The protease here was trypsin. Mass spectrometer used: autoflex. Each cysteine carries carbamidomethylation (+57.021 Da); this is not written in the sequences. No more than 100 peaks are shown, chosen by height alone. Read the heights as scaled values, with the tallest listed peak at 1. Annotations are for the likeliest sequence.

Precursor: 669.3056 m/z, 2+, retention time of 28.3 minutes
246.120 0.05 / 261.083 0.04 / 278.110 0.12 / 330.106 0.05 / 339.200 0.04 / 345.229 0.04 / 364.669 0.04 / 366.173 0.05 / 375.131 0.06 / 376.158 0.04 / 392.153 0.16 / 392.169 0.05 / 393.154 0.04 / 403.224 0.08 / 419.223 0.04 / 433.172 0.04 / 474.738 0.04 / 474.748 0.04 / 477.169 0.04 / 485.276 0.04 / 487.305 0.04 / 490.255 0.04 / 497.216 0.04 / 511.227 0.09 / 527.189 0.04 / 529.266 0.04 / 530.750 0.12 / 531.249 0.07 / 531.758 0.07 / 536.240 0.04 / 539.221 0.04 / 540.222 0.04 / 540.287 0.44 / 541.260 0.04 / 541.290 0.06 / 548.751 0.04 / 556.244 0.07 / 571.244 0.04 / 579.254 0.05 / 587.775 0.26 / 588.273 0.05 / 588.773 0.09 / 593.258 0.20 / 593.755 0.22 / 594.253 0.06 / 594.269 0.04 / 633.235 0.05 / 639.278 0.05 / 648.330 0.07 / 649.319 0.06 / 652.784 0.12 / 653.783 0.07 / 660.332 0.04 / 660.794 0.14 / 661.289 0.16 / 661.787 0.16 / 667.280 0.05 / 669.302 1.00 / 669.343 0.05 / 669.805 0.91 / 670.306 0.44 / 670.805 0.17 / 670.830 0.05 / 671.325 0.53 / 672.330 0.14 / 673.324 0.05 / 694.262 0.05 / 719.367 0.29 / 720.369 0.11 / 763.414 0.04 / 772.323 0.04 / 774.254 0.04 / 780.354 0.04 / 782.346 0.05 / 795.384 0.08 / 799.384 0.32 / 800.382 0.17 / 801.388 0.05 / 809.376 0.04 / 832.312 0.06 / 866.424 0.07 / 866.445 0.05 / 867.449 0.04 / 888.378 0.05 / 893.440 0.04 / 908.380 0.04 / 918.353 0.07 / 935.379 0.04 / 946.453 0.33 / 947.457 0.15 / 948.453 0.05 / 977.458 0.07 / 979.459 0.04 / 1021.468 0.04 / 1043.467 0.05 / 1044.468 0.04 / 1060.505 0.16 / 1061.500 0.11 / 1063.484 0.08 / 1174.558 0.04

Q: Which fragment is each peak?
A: 261.083: b2-NH3 | 278.110: b2 | 366.173: HLD internal | 375.131: b3-NH3 | 376.158: NNF internal | 392.153: b3 | 393.154: b3 13C | 403.224: y3 | 497.216: MHLD internal | 511.227: a4 | 530.750: y8²⁺ | 531.249: y8²⁺ 13C | 539.221: b4 | 540.287: y4 | 541.290: y4 13C | 579.254: y9-NH3²⁺ | 587.775: y9²⁺ | 588.273: y9²⁺ 13C | 660.794: p-NH3²⁺ | 661.289: p-NH3²⁺ 13C | 661.787: p-NH3²⁺ 13C2 | 667.280: b5 | 669.302: p²⁺ | 669.805: p²⁺ 13C | 670.306: p²⁺ 13C2 | 670.805: p²⁺ 13C3 | 671.325: y5 | 672.330: y5 13C | 782.346: y6-NH3 | 799.384: y6 | 800.382: y6 13C | 801.388: y6 13C2 | 918.353: b7-NH3 | 935.379: b7 | 946.453: y7 | 947.457: y7 13C | 948.453: y7 13C2 | 1043.467: y8-NH3 | 1044.468: y8-NH3 13C | 1060.505: y8 | 1061.500: y8 13C

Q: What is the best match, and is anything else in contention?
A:
  YNNFQMHLDR (very strong, 99%)

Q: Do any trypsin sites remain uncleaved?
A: Missed cleavages: none.

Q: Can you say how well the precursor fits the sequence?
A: The m/z should be 669.3064 in theory, so the error is -1.2 ppm.